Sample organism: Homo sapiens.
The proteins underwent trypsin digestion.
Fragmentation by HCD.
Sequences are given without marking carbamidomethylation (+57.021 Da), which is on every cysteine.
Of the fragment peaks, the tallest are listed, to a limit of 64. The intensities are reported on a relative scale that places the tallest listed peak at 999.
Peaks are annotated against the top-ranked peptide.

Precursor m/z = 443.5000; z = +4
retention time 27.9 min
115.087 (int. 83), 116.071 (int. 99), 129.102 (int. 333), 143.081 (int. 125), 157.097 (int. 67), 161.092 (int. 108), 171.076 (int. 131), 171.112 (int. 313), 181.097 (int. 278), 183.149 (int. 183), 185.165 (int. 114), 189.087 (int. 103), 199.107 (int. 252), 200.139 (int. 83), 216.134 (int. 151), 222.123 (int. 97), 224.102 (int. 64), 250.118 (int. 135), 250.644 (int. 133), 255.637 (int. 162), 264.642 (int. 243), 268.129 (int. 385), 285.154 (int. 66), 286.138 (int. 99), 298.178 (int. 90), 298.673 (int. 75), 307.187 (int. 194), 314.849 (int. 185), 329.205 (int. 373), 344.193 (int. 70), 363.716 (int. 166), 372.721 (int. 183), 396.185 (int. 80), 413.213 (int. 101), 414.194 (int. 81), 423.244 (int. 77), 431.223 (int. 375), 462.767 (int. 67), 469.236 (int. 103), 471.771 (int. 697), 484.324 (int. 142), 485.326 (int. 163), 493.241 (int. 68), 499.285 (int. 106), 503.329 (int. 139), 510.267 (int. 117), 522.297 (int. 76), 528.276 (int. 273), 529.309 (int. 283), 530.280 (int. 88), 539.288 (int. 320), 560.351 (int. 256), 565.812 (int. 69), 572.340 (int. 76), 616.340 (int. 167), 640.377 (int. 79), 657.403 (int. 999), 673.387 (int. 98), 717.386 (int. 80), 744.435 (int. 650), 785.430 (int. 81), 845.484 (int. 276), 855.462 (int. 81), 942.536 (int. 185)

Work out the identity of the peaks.
503.33 y(4), 560.35 y(5), 657.40 y(6), 329.21 y(6)(2+), 744.44 y(7), 372.72 y(7)(2+), 845.48 y(8), 423.24 y(8)(2+), 942.54 y(9), 471.77 y(9)(2+), 314.85 y(9)(3+), 522.30 y(10)(2+), 565.81 y(11)(2+), 216.13 b(2), 344.19 b(3), 431.22 b(4), 528.28 b(5), 264.64 b(5)(2+), 129.10 y(1)-H2O, 200.14 y(3)-NH3(2+), 640.38 y(6)-NH3, 363.72 y(7)-H2O(2+), 462.77 y(9)-H2O(2+), 199.11 b(2)-NH3, 413.21 b(4)-H2O, 414.19 b(4)-NH3, 510.27 b(5)-H2O, 255.64 b(5)-H2O(2+), 161.09 int ST-CO, 171.08 int ST-H2O, 189.09 int ST, 268.13 int STP-H2O, 286.14 int STP, 298.18 int SPI

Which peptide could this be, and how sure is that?
SKQSPISTPTSPGSLRK (confidence 90%)

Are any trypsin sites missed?
The chain stayed uncut after K2 and R16, which makes 2.